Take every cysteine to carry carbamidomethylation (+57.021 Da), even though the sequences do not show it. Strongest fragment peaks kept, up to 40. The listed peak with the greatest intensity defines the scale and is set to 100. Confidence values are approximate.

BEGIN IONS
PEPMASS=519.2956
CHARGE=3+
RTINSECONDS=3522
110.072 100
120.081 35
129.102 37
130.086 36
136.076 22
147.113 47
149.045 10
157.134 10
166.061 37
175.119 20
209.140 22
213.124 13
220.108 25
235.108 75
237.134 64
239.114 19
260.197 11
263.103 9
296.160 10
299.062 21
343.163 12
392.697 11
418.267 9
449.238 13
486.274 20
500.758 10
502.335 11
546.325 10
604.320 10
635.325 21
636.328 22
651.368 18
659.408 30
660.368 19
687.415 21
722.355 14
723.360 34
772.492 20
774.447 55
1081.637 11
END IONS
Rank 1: VHHTATHLLQSALK (secure)
Mods: none
Chemical formula: C69H114N22O19
Theoretical neutral mass: 1554.8631 Da
Bond coverage: 9 of 13
Measured neutral mass: 1554.865 Da
Order taken from the database: H3-T4, A5-H7, S11-A12
Interpreted peaks: 147.113 is y1, 260.197 is y2, 418.267 is y4, 546.325 is y5, 659.408 is y6, 772.492 is y7, 1081.637 is y10, 486.274 is y13 3+, 237.134 is b2, 392.697 is b7 2+, 449.238 is b8 2+, 129.102 is y1-H2O, 130.086 is y1-NH3, 651.368 is y12-H2O 2+, 604.320 is b11-H2O 2+, 209.140 is a2, 239.114 is internal HT, 110.072 is H immonium

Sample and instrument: Percoll-gradient chloroplasts from rosette leaves; lysis with PreOmics iST buffer, S-trap trypsin digestion; nanoLC (EASY-nLC 1200, Aurora 25 cm C18, 160 min gradient) on Q Exactive HF, positive ESI, data-dependent top-12 MS/MS; label-free quantification. Recorded for this sample: organism: Arabidopsis thaliana; strain: Col-0; material: purified chloroplasts from rosette leaves; time: about 9 weeks after sowing; medium: potting mix, short day (10 h light); extract: PreOmics iST lysis, S-trap tryptic digest. Proteolysis: trypsin. Measured on Q Exactive HF (HCD).